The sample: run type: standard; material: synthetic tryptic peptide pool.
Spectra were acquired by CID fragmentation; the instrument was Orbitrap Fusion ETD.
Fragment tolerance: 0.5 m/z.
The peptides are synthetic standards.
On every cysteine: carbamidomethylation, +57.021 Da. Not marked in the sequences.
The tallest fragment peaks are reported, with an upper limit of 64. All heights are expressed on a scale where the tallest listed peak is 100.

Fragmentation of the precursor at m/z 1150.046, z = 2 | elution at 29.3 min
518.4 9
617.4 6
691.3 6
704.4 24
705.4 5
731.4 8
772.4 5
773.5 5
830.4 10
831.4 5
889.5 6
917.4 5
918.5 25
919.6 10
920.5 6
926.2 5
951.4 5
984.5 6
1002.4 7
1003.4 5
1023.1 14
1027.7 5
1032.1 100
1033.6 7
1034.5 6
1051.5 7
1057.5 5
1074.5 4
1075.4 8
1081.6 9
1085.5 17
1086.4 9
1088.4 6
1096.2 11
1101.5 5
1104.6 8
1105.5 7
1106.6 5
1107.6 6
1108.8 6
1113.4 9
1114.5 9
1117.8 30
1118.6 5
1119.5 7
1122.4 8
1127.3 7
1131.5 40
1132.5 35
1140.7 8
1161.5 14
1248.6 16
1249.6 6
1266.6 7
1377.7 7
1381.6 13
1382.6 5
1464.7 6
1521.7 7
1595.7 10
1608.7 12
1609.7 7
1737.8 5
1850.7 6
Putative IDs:
  HVPDLESGSESGADTISVNQTR, probability 0.99
Backbone bonds with an ion: 14 of 21 | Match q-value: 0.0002 | Neutral mass: 2298.077 Da | Residues the ladder does not order: P3-L5, G8-S9, T15-I16, N19-R22
Peaks accounted for:
ion	m/z
y4	518.4
y5	617.4
y6	704.4
y8	918.5
y10	1104.6
y11	1161.5
y12	1248.6
y13	1377.7
y15	1521.7
y16	1608.7
y17	1737.8
y20++	1032.1
y21++	1081.6
b6	691.3
b10	1051.5
b13	1266.6
b14	1381.6
b16	1595.7
y20-H2O++	1023.1
y6 M+1	705.4
y8 M+1	919.6
y10 M+1	1105.5
b14 M+1	1382.6
y16 M+1	1609.7